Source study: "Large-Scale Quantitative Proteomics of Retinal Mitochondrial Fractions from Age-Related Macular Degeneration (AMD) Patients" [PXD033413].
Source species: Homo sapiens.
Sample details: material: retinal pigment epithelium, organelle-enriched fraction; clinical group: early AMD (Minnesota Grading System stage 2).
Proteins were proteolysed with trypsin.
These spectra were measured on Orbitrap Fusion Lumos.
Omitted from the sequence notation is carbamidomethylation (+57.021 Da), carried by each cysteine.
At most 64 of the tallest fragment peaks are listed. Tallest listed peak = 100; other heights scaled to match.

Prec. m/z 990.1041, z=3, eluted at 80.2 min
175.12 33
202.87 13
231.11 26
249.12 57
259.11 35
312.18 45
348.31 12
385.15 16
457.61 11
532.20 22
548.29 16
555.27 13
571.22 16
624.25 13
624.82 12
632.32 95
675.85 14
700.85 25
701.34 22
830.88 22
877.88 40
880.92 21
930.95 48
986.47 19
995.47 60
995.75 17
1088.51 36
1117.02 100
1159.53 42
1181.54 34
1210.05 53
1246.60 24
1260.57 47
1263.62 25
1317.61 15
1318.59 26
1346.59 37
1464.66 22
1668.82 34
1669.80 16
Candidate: EFGDTGEGWETVEMHPAYTEEELRR
Estimated confidence: almost certain, 99%
Modified residues: none
Monoisotopic mass: 2967.2981 Da
Intensity explained: 63%
From protein: Nucleobindin-1 (NUCB1, Q02818)
Position in protein: 325-349
Protein's organism: Homo sapiens
Neutral mass: 2967.290 Da
Order taken from the database: E1-F2, G3-D4, T11-V12, E13-M14, P16-R24
Peak assignments: 175.12 is y1; 1263.62 is y10; 632.32 is y10 2+; 700.85 is y11 2+; 830.88 is y13 2+; 930.95 is y15 2+; 995.47 is y16 2+; 1088.51 is y17 2+; 1117.02 is y18 2+; 1181.54 is y19 2+; 1210.05 is y20 2+; 1260.57 is y21 2+; 1346.59 is y23 2+; 1246.60 is y10-NH3; 986.47 is y16-H2O 2+; 259.11 is b2-H2O; 532.20 is b5-H2O; 249.12 is a2